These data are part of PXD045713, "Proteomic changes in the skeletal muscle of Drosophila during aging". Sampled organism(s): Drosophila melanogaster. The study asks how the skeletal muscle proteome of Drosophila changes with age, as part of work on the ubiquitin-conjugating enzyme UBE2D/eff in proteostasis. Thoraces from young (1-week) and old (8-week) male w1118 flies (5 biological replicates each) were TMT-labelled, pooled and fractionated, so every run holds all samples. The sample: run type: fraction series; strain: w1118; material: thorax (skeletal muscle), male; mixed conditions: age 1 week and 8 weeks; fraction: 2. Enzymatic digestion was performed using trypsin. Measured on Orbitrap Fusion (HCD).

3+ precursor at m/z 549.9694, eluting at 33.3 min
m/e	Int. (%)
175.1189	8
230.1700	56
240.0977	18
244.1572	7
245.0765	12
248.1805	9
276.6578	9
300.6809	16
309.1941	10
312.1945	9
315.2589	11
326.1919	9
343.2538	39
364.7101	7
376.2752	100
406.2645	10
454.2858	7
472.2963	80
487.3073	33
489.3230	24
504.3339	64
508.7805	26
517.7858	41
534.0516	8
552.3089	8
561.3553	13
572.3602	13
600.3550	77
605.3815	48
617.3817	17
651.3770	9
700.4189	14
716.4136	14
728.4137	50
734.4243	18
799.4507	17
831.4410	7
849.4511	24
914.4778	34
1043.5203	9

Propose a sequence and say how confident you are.
(tmt)-LEQQADETQK(tmt)
Confidence: firm, 99%

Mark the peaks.
230.1700: intact tag, 244.1572: y2-NH3++, 245.0765: internal DE, 315.2589: a1+, 343.2538: b1+, 376.2752: y1+, 454.2858: b2-H2O+, 472.2963: b2+, 487.3073: y2-NH3+, 504.3339: y2+, 572.3602: a3+, 600.3550: b3+, 605.3815: y3+, 700.4189: a4+, 716.4136: y4-H2O+, 728.4137: b4+, 734.4243: y4+, 799.4507: b5+, 831.4410: y5-H2O+, 849.4511: y5+, 914.4778: b6+, 1043.5203: b7+

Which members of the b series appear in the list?
b1, b2, b3, b4, b5, b6 and b7.